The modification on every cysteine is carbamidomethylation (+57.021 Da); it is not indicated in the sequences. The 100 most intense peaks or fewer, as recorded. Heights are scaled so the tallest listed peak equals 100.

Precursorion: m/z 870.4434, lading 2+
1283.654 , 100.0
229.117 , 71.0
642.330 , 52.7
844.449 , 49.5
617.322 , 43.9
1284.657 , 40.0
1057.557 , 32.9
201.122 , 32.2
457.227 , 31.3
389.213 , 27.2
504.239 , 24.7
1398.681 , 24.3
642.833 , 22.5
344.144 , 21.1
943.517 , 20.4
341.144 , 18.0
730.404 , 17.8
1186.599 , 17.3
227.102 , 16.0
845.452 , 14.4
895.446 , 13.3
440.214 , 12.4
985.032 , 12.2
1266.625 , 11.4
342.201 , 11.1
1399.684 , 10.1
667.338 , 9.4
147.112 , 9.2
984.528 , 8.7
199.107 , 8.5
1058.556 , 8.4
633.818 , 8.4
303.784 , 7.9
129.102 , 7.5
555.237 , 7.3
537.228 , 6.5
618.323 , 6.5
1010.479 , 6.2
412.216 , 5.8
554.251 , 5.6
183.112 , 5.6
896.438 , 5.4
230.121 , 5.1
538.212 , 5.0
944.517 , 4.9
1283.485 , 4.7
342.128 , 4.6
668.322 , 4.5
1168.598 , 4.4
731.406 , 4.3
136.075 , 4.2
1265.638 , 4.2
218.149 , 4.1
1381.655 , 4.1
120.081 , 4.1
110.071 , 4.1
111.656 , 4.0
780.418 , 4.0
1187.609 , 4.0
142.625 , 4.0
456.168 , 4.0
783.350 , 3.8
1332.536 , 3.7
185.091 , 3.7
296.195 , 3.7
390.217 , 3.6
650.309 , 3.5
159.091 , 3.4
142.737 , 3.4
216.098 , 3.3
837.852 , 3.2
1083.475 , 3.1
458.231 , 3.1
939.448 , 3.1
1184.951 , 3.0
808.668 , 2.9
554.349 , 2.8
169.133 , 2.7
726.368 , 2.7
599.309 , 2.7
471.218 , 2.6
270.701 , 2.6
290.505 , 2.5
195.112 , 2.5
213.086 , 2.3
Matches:
1. IDIDPENVNILDGNAK (prob. 0.99)
Modifications: none
Monoisotopic mass: 1738.8737 Da
Error: -0.9 ppm
Matched intensity: 84%
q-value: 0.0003
Source protein: Glucosamine-6-phosphate isomerase (LOC116307094, A0A6P8J7L0)
Precursor neutral mass: 1738.872 Da
Peptide ends: one end was not made by the enzyme
Residues the ladder does not order: I1-D2, G13-N14
Peaks accounted for:
129.102 → y1-H2O
147.112 → y1
185.091 → internal DP-CO
199.107 → internal PE-CO
201.122 → a2
213.086 → internal DP
218.149 → y2
227.102 → internal PE
229.117 → b2
230.121 → b2 13C
341.144 → internal PEN
342.128 → internal DPE
342.201 → b3
344.144 → internal DID
389.213 → y4
390.217 → y4 13C
440.214 → internal PENV
456.168 → internal DPEN
457.227 → b4
458.231 → b4 13C
504.239 → y5
554.251 → internal PENVN
599.309 → y6-H2O
617.322 → y6
618.323 → y6 13C
633.818 → y12-NH3++
642.330 → y12++
642.833 → y12++ 13C
667.338 → internal PENVNI
730.404 → y7
731.406 → y7 13C
844.449 → y8
845.452 → y8 13C
896.438 → b8
943.517 → y9
944.517 → y9 13C
1010.479 → b9
1057.557 → y10
1058.556 → y10 13C
1168.598 → y11-H2O
1186.599 → y11
1187.609 → y11 13C
1265.638 → y12-H2O
1266.625 → y12-NH3
1283.654 → y12
1284.657 → y12 13C
1381.655 → y13-NH3
1398.681 → y13
1399.684 → y13 13C

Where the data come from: The sample material stems from Actinia fragacea. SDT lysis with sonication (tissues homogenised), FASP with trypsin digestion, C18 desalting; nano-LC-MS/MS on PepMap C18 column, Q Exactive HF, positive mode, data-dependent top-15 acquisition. Sample details: extract: SDT buffer protein extract, trypsin digest. Protease for the digest: trypsin. Run on Q Exactive HF, fragmented with HCD.